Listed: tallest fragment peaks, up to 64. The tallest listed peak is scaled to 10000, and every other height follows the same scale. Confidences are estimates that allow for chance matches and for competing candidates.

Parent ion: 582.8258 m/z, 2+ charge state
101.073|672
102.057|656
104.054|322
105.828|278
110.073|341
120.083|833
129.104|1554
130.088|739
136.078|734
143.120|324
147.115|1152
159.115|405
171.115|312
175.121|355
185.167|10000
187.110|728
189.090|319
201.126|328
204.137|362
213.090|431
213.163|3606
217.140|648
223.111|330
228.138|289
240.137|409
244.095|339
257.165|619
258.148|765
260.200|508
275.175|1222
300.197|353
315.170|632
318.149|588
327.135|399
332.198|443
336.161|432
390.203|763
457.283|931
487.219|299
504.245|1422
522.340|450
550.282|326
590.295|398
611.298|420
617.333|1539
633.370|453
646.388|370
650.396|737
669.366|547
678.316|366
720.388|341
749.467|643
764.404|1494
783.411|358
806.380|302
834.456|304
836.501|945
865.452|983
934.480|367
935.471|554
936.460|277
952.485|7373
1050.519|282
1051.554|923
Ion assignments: 147.115 y1 | 275.175 y2 | 390.203 y3 | 504.245 y4 | 617.333 y5 | 764.404 y6 | 865.452 y7 | 952.485 y8 | 1051.554 y9 | 213.163 b2 | 300.197 b3 | 129.104 y1-H2O | 130.088 y1-NH3 | 258.148 y2-NH3 | 487.219 y4-NH3 | 934.480 y8-H2O | 185.167 a2 | 159.115 internal VS-CO | 187.110 internal VS | 189.090 internal ST | 228.138 internal LN | 244.095 internal DQ | 318.149 internal STF-H2O | 336.161 internal STF | 101.073 imm(Q) | 120.083 imm(F)
Assignment: IVSTFLNDQK [high, 99%]
Calculated monoisotopic mass: 1163.6186 Da
Backbone bonds with an ion: 9 of 9
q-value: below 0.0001
Measured neutral mass: 1163.637 Da
Another precursor seems to contribute: KQSLPDNESVQYVLK, 3+, precursor 583.32. Ions: 257.165 b2 | 260.200 y2 | 457.283 b4 | 650.396 y5 | 669.366 b6 | 749.467 y6 | 783.411 b7 | 836.501 y7

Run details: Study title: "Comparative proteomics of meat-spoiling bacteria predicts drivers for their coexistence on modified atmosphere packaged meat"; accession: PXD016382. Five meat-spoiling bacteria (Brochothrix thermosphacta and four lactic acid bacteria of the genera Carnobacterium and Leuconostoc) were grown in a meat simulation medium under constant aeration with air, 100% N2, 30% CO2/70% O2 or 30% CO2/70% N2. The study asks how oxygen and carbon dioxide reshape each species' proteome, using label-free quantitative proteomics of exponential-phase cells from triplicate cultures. Experimental condition: material: bacterial cells; medium: meat simulation medium; time: exponential growth phase. Proteolytic enzyme: trypsin. The instrument in this experiment was Q Exactive HF-X; ions were fragmented by HCD.